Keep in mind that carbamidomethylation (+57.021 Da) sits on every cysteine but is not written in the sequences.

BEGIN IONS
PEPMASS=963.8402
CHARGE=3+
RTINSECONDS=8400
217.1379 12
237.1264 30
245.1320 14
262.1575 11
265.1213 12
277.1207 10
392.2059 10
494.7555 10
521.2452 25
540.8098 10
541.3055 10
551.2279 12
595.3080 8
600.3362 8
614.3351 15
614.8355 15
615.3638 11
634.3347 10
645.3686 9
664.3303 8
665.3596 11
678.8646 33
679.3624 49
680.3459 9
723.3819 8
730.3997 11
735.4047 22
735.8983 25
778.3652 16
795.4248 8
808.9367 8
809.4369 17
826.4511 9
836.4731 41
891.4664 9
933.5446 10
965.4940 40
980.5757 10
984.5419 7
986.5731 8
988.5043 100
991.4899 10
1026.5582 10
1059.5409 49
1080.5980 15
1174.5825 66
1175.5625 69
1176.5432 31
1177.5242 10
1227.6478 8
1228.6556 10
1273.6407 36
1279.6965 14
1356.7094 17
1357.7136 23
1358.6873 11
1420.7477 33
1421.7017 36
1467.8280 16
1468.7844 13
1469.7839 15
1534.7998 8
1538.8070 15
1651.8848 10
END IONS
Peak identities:
mz,ion
262.1575,y(2)
551.2279,y(4)
778.3652,y(6)
988.5043,y(8)
494.7555,y(8)^2
1059.5409,y(9)
1174.5825,y(10)
1273.6407,y(11)
723.3819,b(7)
836.4731,b(8)
933.5446,b(9)
1080.5980,b(10)
540.8098,b(10)^2
1227.6478,b(11)
614.3351,b(11)^2
1356.7094,b(12)
678.8646,b(12)^2
1469.7839,b(13)
735.4047,b(13)^2
808.9367,b(14)^2
245.1320,y(2)-NH3
521.2452,int(PFFE)
634.3347,int(PFFEI)
614.8355,b(11)^2 iso1
679.3624,b(12)^2 iso1
1228.6556,b(11) iso1
1357.7136,b(12) iso1
Assignment: KIHESAGLPFFEIFVDAPLNICESR (confident)
PTMs: only the fixed ones
Elemental formula: C132H201N33O38S
Precursor mass error: +15.8 ppm
Backbone bonds with an ion: 14 of 24
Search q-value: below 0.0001
Protein: Bifunctional 3'-phosphoadenosine 5'-phosphosulfate synthase 2 (PAPSS2, O95340)
Location: 134-158
Measured neutral mass: 2888.499 Da
Residues whose order the peaks leave open: K1-G7, P18-L19, N20-I21, C22-E23, S24-R25

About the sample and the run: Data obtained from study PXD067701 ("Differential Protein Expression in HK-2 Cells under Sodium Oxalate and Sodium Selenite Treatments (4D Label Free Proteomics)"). The sample was taken from Homo sapiens. Recorded for this sample: strain: HK-2; material: cells; treatment: sodium oxalate. Digestion protease: trypsin. Instrument and fragmentation method: Q Exactive, HCD.